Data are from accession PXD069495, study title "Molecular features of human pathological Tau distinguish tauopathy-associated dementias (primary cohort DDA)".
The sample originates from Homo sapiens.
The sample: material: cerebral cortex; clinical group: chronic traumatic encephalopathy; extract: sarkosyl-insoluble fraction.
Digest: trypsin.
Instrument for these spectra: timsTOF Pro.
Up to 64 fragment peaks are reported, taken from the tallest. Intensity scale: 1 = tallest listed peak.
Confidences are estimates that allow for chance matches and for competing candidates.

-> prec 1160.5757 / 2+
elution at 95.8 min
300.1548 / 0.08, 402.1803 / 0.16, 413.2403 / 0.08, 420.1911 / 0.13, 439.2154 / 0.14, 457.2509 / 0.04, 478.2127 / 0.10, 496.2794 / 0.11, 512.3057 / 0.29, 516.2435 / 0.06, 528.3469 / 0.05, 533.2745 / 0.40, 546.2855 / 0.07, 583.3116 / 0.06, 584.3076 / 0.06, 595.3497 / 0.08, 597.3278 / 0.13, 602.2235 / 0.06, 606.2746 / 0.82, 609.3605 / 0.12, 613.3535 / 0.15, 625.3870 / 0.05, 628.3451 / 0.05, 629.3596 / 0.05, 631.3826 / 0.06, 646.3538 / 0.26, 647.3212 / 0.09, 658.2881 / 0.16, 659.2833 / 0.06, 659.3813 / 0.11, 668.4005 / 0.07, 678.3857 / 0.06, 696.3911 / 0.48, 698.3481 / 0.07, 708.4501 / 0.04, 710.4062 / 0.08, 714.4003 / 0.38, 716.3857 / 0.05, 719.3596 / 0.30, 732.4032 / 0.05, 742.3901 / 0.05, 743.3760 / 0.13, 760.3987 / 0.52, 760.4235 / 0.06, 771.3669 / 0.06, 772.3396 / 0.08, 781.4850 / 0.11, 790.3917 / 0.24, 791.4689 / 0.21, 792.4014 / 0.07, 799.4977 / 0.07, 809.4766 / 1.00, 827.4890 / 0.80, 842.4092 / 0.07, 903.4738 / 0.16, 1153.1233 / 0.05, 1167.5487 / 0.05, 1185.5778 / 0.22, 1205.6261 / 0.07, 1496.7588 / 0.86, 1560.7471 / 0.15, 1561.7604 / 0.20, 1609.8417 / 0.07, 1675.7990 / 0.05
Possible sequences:
- NFSAIINPPQAC[+47.9847]ILAIGASEDK, low
Precursor neutral mass: 2319.137 Da
Ion assignments:
402.1803	b4-H2O
420.1911	b4
478.2127	y4
516.2435	b5-NH3
533.2745	b5
606.2746	y6
628.3451	b6-H2O
646.3538	b6
658.2881	internal PPQAC[+47.9847]I
719.3596	y7
732.4032	a7
742.3901	b7-H2O
743.3760	b7-NH3
760.3987	b7
790.3917	y8
903.4738	y9
1167.5487	y11
1560.7471	y15
1561.7604	y15 13C